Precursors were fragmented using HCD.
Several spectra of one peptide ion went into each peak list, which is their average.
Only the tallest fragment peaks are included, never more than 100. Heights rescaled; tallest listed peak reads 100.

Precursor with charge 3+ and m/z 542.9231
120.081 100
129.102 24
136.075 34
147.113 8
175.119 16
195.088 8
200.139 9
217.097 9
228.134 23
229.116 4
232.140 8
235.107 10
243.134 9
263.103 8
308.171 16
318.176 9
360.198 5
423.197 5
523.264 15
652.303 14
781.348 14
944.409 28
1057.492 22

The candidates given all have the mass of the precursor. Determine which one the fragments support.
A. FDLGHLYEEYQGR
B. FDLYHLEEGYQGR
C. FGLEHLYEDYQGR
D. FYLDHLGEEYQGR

A (FDLGHLYEEYQGR). Per candidate, the matched b and y ions number 9 for A, 5 for B, 5 for C and 6 for D.

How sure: almost certain, 99%
Fragment annotation:
120.081: imm. F
136.075: imm. Y
175.119: y1
195.088: internal GH
229.116: internal DL
232.140: y2
235.107: a2
263.103: b2
308.171: internal LGH
360.198: y3
423.197: internal DLGH
523.264: y4
652.303: y5
781.348: y6
944.409: y7
1057.492: y8